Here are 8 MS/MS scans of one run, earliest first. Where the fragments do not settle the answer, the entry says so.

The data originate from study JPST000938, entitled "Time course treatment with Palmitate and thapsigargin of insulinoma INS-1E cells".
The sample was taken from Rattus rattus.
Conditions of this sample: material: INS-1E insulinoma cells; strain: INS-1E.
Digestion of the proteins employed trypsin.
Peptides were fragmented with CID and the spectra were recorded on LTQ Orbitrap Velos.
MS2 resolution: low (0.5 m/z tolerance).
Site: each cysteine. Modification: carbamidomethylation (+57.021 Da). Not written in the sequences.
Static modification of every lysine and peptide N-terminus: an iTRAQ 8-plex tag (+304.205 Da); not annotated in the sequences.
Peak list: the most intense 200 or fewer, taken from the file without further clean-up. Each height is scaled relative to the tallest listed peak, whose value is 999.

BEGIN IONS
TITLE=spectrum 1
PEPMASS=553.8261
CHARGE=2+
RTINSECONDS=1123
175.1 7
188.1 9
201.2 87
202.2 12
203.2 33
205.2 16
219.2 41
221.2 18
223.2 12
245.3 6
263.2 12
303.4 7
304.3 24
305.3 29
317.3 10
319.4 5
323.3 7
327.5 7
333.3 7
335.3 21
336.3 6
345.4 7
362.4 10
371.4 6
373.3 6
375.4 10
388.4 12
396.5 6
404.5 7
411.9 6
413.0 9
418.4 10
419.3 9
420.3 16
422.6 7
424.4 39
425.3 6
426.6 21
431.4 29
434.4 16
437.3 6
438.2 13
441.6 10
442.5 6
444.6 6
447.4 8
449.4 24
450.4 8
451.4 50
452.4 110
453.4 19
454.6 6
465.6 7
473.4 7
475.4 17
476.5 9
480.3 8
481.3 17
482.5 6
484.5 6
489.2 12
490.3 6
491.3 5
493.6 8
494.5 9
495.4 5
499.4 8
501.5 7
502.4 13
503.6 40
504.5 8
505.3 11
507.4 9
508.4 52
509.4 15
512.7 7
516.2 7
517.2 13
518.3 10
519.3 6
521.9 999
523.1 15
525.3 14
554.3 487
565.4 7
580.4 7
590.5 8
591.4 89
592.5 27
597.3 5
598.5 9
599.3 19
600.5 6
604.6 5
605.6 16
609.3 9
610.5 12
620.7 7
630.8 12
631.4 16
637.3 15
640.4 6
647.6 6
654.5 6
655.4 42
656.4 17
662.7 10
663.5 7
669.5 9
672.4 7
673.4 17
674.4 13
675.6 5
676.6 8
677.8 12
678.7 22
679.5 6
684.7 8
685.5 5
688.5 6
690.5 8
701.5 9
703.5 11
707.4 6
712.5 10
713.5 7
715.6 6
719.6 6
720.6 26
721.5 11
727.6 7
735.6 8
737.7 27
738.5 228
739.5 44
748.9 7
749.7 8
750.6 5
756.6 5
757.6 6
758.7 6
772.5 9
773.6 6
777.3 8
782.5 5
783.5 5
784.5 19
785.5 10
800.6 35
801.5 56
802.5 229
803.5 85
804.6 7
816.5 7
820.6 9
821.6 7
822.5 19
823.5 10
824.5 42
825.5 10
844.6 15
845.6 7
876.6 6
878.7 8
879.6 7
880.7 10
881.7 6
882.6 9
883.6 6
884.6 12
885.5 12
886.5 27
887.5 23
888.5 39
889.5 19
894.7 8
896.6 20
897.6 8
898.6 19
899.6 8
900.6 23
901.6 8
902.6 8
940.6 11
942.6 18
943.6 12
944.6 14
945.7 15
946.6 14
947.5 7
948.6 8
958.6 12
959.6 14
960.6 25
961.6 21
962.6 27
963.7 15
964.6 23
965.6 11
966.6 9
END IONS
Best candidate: no confident match

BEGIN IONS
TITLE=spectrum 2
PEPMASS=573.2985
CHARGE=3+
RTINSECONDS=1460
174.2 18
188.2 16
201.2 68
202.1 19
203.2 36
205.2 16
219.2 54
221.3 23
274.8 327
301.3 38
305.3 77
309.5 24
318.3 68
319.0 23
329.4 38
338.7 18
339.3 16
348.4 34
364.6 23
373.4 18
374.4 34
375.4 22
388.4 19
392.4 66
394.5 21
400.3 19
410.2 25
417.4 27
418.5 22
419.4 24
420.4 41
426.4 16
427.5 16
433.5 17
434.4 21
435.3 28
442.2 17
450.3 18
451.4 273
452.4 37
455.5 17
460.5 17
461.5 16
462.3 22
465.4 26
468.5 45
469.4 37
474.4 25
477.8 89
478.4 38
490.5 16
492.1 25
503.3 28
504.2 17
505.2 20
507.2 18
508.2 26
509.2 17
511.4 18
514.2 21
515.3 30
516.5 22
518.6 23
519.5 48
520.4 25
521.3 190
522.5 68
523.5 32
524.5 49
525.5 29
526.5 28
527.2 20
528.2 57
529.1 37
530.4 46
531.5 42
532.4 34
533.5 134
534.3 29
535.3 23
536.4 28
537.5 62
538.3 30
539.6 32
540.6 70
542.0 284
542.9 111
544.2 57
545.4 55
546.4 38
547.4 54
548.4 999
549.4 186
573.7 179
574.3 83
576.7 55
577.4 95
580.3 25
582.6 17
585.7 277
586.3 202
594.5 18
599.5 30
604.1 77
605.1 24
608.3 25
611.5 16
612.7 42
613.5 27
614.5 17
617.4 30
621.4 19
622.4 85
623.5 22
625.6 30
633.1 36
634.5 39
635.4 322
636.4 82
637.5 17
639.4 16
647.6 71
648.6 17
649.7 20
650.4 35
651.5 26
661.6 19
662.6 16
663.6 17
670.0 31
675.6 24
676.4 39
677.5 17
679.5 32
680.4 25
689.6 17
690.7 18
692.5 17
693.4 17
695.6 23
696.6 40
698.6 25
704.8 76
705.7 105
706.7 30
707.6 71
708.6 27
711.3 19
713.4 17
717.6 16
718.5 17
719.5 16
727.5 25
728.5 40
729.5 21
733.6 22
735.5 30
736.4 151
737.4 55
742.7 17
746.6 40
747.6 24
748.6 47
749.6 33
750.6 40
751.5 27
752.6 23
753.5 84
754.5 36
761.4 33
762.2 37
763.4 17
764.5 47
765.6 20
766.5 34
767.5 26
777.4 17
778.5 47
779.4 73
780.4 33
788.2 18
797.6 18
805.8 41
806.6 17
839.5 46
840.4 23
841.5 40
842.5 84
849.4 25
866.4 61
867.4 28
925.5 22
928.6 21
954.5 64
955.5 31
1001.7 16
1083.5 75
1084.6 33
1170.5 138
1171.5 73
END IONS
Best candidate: unknown

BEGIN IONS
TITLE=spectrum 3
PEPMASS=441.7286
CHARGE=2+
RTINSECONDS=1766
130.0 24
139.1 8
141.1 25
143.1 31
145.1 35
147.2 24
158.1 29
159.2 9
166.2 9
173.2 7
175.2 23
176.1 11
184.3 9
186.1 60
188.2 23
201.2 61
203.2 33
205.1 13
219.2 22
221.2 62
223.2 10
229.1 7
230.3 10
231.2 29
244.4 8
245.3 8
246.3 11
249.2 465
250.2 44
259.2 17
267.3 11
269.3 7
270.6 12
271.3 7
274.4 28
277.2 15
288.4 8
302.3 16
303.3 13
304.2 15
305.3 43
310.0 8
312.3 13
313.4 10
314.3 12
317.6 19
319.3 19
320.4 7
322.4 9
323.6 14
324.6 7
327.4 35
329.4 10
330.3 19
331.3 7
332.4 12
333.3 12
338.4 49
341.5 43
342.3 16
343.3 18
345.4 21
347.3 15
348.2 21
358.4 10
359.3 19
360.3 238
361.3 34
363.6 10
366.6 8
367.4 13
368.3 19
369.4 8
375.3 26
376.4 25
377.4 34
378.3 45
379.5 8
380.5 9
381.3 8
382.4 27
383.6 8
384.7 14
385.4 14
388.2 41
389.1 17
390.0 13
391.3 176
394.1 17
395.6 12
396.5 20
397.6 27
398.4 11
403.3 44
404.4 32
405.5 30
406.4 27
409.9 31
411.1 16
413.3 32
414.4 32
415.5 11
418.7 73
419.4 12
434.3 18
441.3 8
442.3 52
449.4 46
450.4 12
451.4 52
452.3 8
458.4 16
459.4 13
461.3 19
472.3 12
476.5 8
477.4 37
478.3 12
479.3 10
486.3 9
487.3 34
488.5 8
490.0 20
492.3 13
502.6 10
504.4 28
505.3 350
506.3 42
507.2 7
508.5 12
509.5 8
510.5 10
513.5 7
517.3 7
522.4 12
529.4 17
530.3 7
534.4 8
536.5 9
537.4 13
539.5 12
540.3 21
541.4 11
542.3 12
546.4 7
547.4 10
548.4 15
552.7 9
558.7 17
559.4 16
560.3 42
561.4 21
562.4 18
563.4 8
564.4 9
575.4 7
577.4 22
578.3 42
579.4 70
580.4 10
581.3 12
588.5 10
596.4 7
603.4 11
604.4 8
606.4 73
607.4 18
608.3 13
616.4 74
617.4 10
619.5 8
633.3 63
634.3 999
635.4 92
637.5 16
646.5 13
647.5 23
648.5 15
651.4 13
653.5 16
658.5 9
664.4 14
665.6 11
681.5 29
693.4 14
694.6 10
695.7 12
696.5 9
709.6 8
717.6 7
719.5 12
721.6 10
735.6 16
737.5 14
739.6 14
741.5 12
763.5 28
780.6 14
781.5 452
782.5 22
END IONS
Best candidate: unknown

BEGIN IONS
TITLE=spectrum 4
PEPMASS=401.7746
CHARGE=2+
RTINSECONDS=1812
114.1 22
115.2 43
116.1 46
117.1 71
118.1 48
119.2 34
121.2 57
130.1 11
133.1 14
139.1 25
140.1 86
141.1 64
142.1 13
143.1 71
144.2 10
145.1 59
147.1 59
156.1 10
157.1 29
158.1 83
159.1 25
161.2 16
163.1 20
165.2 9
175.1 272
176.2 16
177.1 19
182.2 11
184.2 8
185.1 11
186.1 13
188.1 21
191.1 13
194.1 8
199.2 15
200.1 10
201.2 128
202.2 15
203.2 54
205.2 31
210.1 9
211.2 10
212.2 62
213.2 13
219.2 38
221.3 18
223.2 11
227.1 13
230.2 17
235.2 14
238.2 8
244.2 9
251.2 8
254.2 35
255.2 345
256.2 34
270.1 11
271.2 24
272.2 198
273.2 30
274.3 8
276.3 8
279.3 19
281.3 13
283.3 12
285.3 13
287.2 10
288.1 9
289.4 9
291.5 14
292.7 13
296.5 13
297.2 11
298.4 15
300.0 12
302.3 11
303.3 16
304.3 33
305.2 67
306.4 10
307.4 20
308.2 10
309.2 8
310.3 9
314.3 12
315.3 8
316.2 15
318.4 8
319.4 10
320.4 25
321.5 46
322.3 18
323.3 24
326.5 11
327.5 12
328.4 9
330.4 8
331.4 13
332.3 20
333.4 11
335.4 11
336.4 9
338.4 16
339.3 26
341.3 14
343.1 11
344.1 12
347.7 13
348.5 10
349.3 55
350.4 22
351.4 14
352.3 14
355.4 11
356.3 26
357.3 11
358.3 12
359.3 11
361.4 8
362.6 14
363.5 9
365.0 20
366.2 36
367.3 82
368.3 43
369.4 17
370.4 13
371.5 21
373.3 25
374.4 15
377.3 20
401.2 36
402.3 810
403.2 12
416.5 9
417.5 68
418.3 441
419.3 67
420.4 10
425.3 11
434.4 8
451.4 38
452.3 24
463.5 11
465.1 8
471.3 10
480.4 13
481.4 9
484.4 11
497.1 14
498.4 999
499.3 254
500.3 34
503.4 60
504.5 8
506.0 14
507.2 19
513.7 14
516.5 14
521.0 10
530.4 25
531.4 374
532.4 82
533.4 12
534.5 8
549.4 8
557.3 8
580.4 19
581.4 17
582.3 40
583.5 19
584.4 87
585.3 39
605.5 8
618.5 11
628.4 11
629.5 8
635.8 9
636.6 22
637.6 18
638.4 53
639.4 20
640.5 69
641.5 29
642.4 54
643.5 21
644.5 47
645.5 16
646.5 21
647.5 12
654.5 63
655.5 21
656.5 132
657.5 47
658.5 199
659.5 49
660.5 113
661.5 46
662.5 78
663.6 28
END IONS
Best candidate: no peptide assigned

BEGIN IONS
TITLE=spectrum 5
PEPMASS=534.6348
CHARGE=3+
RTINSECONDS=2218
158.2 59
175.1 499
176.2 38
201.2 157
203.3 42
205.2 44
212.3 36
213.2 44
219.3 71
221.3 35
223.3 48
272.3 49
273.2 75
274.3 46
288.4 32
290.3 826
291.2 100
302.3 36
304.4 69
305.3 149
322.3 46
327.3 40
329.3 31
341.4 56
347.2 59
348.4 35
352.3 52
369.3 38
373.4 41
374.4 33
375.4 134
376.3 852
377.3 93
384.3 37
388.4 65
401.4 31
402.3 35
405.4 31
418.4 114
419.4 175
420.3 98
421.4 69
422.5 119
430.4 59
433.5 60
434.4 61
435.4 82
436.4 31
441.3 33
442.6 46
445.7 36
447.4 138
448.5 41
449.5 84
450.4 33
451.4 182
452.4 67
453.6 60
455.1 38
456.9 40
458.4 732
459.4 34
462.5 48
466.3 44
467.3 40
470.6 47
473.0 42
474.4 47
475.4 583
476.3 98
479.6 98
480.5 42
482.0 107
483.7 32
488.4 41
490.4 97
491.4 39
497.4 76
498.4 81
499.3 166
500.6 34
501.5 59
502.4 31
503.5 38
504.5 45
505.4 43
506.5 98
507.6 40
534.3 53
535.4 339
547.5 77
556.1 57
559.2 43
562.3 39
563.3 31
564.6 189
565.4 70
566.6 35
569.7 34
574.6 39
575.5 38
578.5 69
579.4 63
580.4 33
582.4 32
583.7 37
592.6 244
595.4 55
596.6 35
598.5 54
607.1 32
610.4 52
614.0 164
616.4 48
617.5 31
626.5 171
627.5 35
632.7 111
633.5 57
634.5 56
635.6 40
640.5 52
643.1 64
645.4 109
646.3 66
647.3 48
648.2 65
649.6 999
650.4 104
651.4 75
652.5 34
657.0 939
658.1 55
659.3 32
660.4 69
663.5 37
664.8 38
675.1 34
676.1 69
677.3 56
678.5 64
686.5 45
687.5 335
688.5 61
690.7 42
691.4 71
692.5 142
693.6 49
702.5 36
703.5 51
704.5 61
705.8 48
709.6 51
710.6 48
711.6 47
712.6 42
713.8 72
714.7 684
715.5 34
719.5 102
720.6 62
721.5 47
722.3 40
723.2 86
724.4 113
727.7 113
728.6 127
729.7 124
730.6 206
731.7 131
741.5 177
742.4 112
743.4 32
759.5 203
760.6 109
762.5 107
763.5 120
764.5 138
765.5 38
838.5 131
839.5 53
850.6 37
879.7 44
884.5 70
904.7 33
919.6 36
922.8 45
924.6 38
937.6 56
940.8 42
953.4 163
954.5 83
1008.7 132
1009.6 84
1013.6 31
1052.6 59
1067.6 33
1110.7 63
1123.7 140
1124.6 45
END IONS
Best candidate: AVPDRNLLEDR, 90%
Calculated monoisotopic mass: 1600.8840 Da
Share of listed intensity explained: 38%
Stretches of unproven order: P3-D4
Peak identities: y1 = 175.1, y2 = 290.3, b1 = 376.3, b1 isotope = 377.3, y3 = 419.4, b5++ = 422.5, a2 = 447.4, y7++ = 458.4, b2 = 475.4, b2 isotope = 476.3, b6++ = 479.6, y9++ = 564.6, b8++ = 592.6, y10++ = 614.0, y5 = 645.4, b9++ = 657.0, b4 = 687.5, b4 isotope = 688.5, b10++ = 714.7, y6-H2O = 741.5, y6 = 759.5, y6 isotope = 760.6

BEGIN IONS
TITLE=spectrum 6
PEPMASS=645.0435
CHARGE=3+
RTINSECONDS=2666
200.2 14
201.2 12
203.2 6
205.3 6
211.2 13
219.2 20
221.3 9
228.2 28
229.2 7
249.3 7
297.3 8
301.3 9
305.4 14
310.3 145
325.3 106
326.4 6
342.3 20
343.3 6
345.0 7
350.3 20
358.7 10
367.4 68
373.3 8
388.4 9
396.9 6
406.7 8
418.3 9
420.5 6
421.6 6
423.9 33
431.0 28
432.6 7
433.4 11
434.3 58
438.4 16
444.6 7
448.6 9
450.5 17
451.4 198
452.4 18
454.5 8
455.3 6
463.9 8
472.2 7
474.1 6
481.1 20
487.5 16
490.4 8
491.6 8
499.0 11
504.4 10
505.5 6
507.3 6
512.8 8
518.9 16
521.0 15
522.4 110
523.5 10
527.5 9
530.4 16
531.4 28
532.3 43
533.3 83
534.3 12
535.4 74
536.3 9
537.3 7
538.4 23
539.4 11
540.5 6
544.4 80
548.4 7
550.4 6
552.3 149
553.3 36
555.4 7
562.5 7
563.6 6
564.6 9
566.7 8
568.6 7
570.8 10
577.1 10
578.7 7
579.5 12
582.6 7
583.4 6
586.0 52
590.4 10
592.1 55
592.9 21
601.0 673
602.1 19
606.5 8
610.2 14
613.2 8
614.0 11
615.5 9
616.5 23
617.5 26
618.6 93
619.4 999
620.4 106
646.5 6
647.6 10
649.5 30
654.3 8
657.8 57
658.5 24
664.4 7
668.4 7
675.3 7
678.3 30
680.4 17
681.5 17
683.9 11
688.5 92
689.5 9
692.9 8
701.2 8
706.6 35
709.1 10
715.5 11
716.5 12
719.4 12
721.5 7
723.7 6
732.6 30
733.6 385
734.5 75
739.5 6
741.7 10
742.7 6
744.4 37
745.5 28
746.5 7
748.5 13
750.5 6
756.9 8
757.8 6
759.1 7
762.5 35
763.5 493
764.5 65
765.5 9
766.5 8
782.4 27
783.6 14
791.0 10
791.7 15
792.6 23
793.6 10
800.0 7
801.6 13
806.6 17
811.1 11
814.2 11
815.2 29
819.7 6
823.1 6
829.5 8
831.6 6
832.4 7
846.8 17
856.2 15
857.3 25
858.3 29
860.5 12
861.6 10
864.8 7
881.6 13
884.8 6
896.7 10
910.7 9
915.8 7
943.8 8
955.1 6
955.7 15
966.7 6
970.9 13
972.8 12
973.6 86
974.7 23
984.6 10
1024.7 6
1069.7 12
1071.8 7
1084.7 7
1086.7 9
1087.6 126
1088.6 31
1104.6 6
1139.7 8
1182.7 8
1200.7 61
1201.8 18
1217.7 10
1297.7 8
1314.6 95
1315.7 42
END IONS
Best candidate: EVTEPLNLNPAK, 99%
Calculated monoisotopic mass: 1932.1142 Da
Share of listed intensity explained: 63%
Stretches of unproven order: E1-V2, T3-E4, P5-L6
Peak identities: y3++ = 310.3, y4++ = 367.4, y5++ = 423.9, y1 = 451.4, y1 isotope = 452.4, y2 = 522.4, y2 isotope = 523.5, b2 = 533.3, b2 isotope = 534.3, b7-H2O++ = 535.4, b7++ = 544.4, y8++ = 586.0, b8-H2O++ = 592.1, b8++ = 601.0, y3 = 619.4, y3 isotope = 620.4, b10++ = 706.6, y4 = 733.6, y4 isotope = 734.5, b4 = 763.5, b4 isotope = 764.5, b6 = 973.6, b6 isotope = 974.7, b7 = 1087.6, b7 isotope = 1088.6, b8 = 1200.7, b8 isotope = 1201.8, b9 = 1314.6, b9 isotope = 1315.7

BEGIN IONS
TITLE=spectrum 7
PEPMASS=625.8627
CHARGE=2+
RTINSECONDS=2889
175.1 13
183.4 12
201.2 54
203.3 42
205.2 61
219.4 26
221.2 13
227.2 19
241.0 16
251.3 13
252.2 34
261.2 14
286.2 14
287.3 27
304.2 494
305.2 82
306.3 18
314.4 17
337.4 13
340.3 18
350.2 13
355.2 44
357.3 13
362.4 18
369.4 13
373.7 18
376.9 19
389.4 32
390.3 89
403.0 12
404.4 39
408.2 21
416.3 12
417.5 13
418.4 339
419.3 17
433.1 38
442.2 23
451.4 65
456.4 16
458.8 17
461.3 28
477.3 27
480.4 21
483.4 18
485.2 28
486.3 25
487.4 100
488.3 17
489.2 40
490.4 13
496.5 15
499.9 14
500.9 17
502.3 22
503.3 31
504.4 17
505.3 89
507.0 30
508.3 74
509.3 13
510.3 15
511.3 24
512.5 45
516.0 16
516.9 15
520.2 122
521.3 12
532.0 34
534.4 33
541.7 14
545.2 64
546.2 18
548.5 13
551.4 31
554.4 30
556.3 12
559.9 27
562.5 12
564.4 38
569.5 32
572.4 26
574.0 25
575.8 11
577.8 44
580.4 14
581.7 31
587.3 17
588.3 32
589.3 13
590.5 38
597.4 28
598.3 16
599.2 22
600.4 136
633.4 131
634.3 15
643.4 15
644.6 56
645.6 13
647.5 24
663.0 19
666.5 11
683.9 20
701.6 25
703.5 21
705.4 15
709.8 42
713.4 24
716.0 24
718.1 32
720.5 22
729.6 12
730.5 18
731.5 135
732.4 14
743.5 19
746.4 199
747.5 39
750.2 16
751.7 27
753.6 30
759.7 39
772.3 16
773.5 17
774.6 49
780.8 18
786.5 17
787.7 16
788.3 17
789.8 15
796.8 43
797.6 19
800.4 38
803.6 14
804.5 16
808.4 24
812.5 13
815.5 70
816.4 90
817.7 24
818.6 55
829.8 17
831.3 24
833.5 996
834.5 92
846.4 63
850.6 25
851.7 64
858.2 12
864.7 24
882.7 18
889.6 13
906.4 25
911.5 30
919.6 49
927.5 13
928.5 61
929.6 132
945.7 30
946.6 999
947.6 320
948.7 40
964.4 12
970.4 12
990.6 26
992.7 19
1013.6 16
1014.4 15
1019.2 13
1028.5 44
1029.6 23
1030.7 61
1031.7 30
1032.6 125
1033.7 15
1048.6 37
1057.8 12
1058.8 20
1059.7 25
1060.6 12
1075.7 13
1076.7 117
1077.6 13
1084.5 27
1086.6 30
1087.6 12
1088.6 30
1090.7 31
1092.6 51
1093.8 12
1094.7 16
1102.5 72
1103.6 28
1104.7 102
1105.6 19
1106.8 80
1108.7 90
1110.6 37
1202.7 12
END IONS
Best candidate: LSILSEER, 95%
Calculated monoisotopic mass: 1249.7185 Da
Share of listed intensity explained: 38%
Stretches of unproven order: none
Peak identities: y2 = 304.2, a1 = 390.3, b1 = 418.4, b1 isotope = 419.3, b2-H2O = 487.4, b2-H2O isotope = 488.3, y4-H2O = 502.3, y4-NH3 = 503.3, b2 = 505.3, y4 = 520.2, y4 isotope = 521.3, a3 = 590.5, b3-H2O = 600.4, y5 = 633.4, y5 isotope = 634.3, b4 = 731.5, b4 isotope = 732.4, y6 = 746.4, y6 isotope = 747.5, y7-H2O = 815.5, y7-NH3 = 816.4, b5 = 818.6, y7 = 833.5, y7 isotope = 834.5, b6-H2O = 929.6, b7 = 1076.7, b7 isotope = 1077.6

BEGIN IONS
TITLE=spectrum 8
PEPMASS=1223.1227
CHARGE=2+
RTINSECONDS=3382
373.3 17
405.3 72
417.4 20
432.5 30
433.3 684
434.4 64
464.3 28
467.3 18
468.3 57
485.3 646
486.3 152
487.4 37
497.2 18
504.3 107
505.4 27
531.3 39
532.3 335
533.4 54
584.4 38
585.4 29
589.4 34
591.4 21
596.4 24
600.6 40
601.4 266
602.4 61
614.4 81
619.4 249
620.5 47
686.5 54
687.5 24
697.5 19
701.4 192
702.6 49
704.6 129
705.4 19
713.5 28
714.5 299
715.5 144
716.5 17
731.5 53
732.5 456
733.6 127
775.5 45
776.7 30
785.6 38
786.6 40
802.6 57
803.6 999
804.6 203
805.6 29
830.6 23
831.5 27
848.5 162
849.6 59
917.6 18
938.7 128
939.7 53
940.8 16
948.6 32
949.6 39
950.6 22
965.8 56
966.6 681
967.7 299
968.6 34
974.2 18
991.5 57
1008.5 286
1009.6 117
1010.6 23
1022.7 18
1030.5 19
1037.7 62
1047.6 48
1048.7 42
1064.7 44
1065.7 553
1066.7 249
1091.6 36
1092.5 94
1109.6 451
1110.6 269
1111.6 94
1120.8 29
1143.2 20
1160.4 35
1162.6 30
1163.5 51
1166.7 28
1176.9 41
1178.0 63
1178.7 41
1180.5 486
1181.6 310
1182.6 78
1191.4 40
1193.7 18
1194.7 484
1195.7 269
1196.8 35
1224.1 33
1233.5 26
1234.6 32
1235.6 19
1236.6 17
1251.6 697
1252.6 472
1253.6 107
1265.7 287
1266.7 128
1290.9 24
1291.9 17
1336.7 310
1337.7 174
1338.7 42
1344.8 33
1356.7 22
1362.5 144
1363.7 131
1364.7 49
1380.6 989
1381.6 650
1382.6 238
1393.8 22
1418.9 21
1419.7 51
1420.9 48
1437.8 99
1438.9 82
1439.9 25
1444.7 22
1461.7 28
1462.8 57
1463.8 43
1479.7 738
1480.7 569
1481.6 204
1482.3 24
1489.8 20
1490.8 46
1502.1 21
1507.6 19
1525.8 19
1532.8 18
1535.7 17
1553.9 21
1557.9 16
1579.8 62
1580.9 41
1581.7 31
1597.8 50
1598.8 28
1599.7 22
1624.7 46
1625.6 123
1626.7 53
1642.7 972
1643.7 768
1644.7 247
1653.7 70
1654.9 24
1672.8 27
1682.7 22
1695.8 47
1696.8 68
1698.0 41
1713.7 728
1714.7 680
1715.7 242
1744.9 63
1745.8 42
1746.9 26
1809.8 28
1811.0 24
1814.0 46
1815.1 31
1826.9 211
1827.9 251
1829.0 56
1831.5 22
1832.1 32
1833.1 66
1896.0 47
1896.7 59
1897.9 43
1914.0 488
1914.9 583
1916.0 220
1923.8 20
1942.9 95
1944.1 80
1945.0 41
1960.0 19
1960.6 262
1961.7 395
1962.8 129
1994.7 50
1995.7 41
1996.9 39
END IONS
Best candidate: QVSLAYVEAATCFSEPVNR, 99%
Calculated monoisotopic mass: 2444.2313 Da
Share of listed intensity explained: 78%
Stretches of unproven order: P16-R19
Peak identities: a1 = 405.3, b1 = 433.3, b1 isotope = 434.4, y4-NH3 = 468.3, y4 = 485.3, y4 isotope = 486.3, a2 = 504.3, b2 = 532.3, b2 isotope = 533.4, a3 = 591.4, y5-H2O = 596.4, b3-H2O = 601.4, y5 = 614.4, b3 = 619.4, b3 isotope = 620.5, y6 = 701.4, y6 isotope = 702.6, b4-H2O = 714.5, b4 = 732.5, b4 isotope = 733.6, a5 = 775.5, b5-H2O = 785.6, b5-NH3 = 786.6, b5 = 803.6, b5 isotope = 804.6, y7 = 848.5, y7 isotope = 849.6, b6-NH3 = 949.6, b6-NH3 isotope = 950.6, b6 = 966.6, b6 isotope = 967.7, y8-NH3 = 991.5, y8 = 1008.5, y8 isotope = 1009.6, a7 = 1037.7, b7-H2O = 1047.6, b7 = 1065.7, b7 isotope = 1066.7, y9-H2O = 1091.6, y9-NH3 = 1092.5, y9 = 1109.6, y9 isotope = 1110.6, y10-H2O = 1162.6, y10-NH3 = 1163.5, a8 = 1166.7, y10 = 1180.5, y10 isotope = 1181.6, b8 = 1194.7, b8 isotope = 1195.7, y11-H2O = 1233.5, y11-NH3 = 1234.6, y11-NH3 isotope = 1235.6, y11 = 1251.6, y11 isotope = 1252.6, b9 = 1265.7, b9 isotope = 1266.7, b10 = 1336.7, b10 isotope = 1337.7, y12 = 1380.6, y12 isotope = 1381.6, b11-H2O = 1419.7, b11 = 1437.8, b11 isotope = 1438.9, y13-H2O = 1461.7, y13-NH3 = 1462.8, y13-NH3 isotope = 1463.8, y13 = 1479.7, y13 isotope = 1480.7, b12-H2O = 1579.8, b12 = 1597.8, b12 isotope = 1598.8, y14-H2O = 1624.7, y14 = 1642.7, y14 isotope = 1643.7, y15-H2O = 1695.8, y15-NH3 = 1696.8, y15 = 1713.7, y15 isotope = 1714.7, b13 = 1744.9, b13 isotope = 1745.8, y16-NH3 = 1809.8, y16-NH3 isotope = 1811.0, b14-H2O = 1814.0, b14-H2O isotope = 1815.1, y16 = 1826.9, y16 isotope = 1827.9, y17-H2O = 1896.0, y17 = 1914.0, y17 isotope = 1914.9